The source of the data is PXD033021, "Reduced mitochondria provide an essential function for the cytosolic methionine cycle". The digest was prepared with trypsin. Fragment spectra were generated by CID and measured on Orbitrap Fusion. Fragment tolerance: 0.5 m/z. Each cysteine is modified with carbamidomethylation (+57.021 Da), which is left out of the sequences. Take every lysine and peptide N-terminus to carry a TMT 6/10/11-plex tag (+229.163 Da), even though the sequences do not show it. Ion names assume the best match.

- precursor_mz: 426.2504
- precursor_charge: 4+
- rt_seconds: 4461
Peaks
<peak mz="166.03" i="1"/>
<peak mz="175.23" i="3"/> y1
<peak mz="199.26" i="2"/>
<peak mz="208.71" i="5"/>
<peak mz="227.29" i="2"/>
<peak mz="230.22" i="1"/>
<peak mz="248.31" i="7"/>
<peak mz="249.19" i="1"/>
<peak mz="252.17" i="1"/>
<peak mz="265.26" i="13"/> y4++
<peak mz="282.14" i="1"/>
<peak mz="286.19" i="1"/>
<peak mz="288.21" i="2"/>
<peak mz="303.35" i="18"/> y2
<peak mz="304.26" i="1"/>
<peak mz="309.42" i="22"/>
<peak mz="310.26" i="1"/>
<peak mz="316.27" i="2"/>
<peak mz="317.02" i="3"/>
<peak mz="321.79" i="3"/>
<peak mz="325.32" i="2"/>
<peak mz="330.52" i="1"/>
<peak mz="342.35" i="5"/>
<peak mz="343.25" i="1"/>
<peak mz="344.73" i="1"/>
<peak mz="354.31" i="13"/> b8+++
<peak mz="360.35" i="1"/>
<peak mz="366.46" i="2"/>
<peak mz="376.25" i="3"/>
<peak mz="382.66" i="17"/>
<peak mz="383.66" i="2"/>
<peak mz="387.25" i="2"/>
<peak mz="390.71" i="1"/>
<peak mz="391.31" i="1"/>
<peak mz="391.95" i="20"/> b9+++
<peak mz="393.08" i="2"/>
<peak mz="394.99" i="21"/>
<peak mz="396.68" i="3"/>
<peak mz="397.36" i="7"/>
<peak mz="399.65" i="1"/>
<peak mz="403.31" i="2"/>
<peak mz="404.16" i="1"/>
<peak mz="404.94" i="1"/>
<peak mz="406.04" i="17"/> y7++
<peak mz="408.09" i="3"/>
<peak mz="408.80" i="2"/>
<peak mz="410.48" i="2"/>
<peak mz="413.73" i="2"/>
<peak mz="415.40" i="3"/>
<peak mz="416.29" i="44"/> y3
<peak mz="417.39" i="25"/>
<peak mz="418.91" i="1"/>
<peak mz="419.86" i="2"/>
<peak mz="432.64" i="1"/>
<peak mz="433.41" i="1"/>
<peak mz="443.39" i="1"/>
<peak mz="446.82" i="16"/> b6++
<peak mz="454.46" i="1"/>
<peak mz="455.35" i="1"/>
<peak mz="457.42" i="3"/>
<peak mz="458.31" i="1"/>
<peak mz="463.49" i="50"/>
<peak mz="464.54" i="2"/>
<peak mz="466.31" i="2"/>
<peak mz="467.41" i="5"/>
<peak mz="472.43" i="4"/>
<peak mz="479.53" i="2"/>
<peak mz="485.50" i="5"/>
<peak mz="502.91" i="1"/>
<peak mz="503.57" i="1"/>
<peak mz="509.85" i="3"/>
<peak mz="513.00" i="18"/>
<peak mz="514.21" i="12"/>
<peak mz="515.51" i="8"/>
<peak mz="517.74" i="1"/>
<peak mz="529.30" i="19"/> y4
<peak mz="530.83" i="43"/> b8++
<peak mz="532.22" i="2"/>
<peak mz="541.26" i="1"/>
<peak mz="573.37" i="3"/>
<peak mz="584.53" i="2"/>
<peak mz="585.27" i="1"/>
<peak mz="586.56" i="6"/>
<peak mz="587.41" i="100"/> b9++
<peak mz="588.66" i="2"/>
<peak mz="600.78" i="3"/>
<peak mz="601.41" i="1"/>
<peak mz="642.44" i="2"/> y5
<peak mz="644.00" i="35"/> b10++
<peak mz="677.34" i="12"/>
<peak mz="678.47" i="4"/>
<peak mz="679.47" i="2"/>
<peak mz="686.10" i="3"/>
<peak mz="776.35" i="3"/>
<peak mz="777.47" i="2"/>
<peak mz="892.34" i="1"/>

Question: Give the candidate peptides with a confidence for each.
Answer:
#1 SHMAHVPALLLQR - 99%